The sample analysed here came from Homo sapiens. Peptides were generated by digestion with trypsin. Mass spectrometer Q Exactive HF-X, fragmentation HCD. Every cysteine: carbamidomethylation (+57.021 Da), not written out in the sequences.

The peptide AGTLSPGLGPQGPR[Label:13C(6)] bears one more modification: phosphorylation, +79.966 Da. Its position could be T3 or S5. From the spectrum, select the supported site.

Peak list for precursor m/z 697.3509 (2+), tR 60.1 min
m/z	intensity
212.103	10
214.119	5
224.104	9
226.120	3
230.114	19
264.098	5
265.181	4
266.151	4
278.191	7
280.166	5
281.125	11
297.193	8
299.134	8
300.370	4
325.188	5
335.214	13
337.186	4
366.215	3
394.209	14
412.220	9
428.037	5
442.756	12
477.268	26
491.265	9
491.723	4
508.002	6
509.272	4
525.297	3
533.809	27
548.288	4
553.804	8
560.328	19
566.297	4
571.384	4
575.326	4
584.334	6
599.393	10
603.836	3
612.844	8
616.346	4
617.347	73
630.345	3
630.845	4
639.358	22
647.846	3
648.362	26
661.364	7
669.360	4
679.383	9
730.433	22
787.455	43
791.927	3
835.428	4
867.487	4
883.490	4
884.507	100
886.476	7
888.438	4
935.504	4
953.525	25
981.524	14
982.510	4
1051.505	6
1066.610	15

The answer is S5, corresponding to AGTLS[Phospho]PGLGPQGPR[Label:13C(6)]. The fragment evidence, b3 at 230.114 and y10 at 1051.505, agrees with S5 but not with T3.

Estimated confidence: 99%
Annotation:
212.103,b3-18
226.120,internal PQ
230.114,b3
278.191,y2
325.188,b4-18
335.214,y3
412.220,b5-98
442.756,y9^2
477.268,y10-98^2
509.272,b6-98
533.809,y11-98^2
560.328,y5
566.297,b7-98
584.334,y12-98^2
612.844,y13-98^2
617.347,y6
648.362,parent-98^2
679.383,b8-98
730.433,y7
787.455,y8
867.487,y9-17
884.507,y9
953.525,y10-98
1051.505,y10
1066.610,y11-98